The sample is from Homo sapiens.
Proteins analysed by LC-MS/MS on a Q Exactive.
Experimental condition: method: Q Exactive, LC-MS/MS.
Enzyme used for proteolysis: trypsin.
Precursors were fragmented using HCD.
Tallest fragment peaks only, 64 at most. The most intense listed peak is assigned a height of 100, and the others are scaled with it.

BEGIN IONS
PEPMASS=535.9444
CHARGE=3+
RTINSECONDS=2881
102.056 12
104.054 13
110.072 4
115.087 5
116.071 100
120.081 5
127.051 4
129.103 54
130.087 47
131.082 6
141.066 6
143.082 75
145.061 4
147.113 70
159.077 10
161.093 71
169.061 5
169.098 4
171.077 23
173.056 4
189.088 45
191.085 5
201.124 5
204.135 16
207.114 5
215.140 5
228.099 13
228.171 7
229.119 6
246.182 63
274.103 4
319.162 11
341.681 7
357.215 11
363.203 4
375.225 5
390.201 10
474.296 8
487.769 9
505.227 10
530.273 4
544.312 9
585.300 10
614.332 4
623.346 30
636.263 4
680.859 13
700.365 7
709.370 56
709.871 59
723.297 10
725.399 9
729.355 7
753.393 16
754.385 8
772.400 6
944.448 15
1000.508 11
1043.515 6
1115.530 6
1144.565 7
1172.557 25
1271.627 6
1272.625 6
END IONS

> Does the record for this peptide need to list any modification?
None.

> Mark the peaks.
y1 = 147.113, y2 = 246.182, y3 = 375.225, y4 = 474.296, y9++ = 487.769, y10++ = 544.312, y12++ = 623.346, y13++ = 680.859, y14++ = 709.370, b2 = 189.088, y1-H2O = 129.103, y1-NH3 = 130.087, y2-H2O = 228.171, y3-H2O = 357.215, y14-H2O++ = 700.365, b2-H2O = 171.077, b3-H2O = 228.099, a2 = 161.093, internal TG-CO = 131.082, internal TG-H2O = 141.066, internal GD-CO = 145.061, internal TG = 159.077, internal GD = 173.056, internal EV-CO = 201.124, internal TL = 215.140, internal EV = 229.119, internal TGD = 274.103, immonium E = 102.056, y14++ iso1 = 709.871

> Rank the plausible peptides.
STGDGTLGRASEVEVK - 99%

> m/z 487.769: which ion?
Ion y9++ is the peak at m/z 487.769: the last 9 residues (GRASEVEVK), charge 2+.

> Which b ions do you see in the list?
b2.

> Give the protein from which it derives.
Leucine-rich repeat flightless-interacting protein 1 (LRRFIP1, Q32MZ4), residues 290 to 305.

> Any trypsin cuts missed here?
1, located after R9.